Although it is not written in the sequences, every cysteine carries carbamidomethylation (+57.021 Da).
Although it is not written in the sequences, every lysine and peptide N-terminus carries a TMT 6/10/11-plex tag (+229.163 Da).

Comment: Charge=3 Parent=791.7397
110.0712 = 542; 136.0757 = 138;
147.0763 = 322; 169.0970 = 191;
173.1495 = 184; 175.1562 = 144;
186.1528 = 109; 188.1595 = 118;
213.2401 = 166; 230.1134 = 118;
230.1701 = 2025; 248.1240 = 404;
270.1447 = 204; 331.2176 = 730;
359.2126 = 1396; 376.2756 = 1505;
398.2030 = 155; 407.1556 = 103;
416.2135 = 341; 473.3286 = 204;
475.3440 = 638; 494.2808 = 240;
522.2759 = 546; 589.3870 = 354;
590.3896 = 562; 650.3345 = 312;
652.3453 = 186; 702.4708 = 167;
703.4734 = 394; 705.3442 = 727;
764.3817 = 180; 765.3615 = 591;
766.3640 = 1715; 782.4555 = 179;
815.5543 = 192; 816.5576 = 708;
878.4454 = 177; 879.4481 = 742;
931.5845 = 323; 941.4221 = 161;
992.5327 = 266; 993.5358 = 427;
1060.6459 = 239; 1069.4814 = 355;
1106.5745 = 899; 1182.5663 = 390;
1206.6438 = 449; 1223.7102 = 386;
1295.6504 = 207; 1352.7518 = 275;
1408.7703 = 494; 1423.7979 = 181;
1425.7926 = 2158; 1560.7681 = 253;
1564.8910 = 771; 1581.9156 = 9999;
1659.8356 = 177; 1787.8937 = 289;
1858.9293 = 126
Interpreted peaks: 147.0763 y1 +Q | 248.1240 y2 +T | 416.2135 y4 +PA | 652.3453 b4 | 941.4221 b6 +CE | 1069.4814 b7 +Q | 1182.5663 b8 +L | 1295.6504 b9 +L | 1560.7681 b11 +QH | 1659.8356 b12 +V | 1787.8937 b13 +Q | 1858.9293 b14 +A | 230.1134 y2-H2O | 398.2030 y4-H2O | 110.0712 immonium H | 136.0757 immonium Y | 230.1701 cleaved tag
Interpretation: SATYCEQLLQHVQAVPATQ [strong]
Mods: only the fixed ones
Molecular formula: C100[13C]4H166N27[15N]O33S
Calculated mass: 2372.1997 Da
Precursor error: -1.0 ppm
Explained intensity: 17%
Bonds covered: 12 of 18
Protein: Dynein axonemal assembly factor 5 (DNAAF5, Q86Y56)
Residues: 837-855
Species: Homo sapiens
Observed mass: 2372.197 Da
Stretches of unproven order: S1-Y4, C5-E6, Q10-H11, P16-A17

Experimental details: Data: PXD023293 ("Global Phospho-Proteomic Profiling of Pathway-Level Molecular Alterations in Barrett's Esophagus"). The sample was sourced from Homo sapiens. Conditions of this sample: material: esophageal biopsy; multiplexed: Barrett's esophagus, paired adjacent normal and non-Barrett's control biopsies. The protease here was trypsin. Acquisition instrument: Q Exactive HF-X. Multiply charged fragments may be listed at their singly charged m/z, since the data were charge-deconvoluted.